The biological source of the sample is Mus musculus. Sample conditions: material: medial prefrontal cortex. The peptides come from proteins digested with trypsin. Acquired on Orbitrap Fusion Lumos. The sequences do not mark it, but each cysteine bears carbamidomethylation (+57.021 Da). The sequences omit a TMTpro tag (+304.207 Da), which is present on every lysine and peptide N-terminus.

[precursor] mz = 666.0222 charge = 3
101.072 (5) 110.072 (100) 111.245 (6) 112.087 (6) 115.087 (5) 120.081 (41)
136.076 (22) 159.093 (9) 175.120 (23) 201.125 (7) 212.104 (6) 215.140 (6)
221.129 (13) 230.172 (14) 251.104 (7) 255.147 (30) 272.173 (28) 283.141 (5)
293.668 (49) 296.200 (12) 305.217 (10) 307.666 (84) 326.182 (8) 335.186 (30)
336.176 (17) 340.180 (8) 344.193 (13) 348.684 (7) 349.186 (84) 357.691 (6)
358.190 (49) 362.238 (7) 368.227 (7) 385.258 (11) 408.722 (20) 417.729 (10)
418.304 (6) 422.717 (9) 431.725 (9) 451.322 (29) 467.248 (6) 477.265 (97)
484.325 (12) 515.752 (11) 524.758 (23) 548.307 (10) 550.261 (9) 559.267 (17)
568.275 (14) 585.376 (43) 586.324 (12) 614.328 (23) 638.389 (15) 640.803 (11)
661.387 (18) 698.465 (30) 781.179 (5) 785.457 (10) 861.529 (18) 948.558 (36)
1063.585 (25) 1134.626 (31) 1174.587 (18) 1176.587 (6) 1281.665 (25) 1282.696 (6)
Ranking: {"GDHTFADSYITVLPR": "99%"}
PTMs: only the fixed ones; Elemental formula: C84[13C]7H139N21[15N]2O27; Calculated monoisotopic mass: 1995.0386 Da; Error: +3.1 ppm; Explained intensity: 70%; Bonds covered: 14 of 14; Residues whose order the peaks leave open: none
Annotation: 110.07 -> imm. H | 112.09 -> imm. R-NH3 | 120.08 -> imm. F | 136.08 -> imm. Y | 175.12 -> y1 | 201.13 -> internal-TV | 215.14 -> internal-IT | 251.10 -> internal-SY | 255.15 -> y2-NH3 | 272.17 -> y2 | 305.22 -> whole tag | 307.67 -> b3++ | 349.19 -> b4-H2O++ | 358.19 -> b4++ | 362.24 -> b1 | 385.26 -> y3 | 422.72 -> b5-H2O++ | 431.73 -> b5++ | 467.25 -> b6++ | 477.27 -> b2 | 484.33 -> y4 | 515.75 -> b7-H2O++ | 524.76 -> b7++ | 559.27 -> b8-H2O++ | 568.28 -> b8++ | 585.38 -> y5 | 586.32 -> a3 | 614.33 -> b3 | 640.80 -> b9-H2O++ | 698.47 -> y6 | 861.53 -> y7 | 948.56 -> y8 | 1063.59 -> y9 | 1134.63 -> y10